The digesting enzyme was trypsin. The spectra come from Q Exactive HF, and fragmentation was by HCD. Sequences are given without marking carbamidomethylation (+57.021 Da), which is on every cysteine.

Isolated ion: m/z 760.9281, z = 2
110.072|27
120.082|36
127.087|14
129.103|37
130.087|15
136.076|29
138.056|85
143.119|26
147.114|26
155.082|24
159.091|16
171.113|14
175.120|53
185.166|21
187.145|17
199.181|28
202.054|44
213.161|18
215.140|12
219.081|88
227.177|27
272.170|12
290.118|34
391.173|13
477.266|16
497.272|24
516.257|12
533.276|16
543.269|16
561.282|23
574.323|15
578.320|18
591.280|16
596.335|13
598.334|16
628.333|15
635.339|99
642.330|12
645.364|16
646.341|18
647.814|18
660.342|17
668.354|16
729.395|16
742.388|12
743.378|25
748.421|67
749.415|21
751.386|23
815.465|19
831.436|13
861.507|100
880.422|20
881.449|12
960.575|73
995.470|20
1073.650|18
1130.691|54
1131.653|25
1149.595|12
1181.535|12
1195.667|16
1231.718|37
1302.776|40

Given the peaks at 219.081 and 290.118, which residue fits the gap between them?
The difference is 71.037, which corresponds to alanine (A), residue mass 71.037.

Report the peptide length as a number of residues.
16 residues.

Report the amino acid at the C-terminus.
Lysine, i.e. K.

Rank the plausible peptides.
AM(ox)ATGLVLIGTGSSVK, 0.99

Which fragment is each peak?
- 861.507: y9
- 635.339: y7
- 219.081: b2
- 960.575: y10
- 748.421: y8
- 1130.691: y12
- 1302.776: y14
- 129.103: y1-H2O
- 1231.718: y13
- 290.118: b3
- 199.181: internal LI-CO
- 227.177: internal LI
- 143.119: internal GL-CO
- 147.114: y1
- 155.082: b2-CH4SO
- 497.272: b6-CH4SO
- 185.166: internal LV-CO
- 578.320: y6
- 213.161: internal LV
- 1073.650: y11
- 660.342: b7
- 543.269: b6-H2O
- 477.266: y5
- 130.087: y1-NH3
- 171.113: internal GL
- 642.330: b7-H2O

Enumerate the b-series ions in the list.
b2, b3 and b7.

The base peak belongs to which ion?
m/z 861.507 is y9: the last 9 residues (LIGTGSSVK), charge 1+.

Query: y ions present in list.
y1, y5, y6, y7, y8, y9, y10, y11, y12, y13 and y14.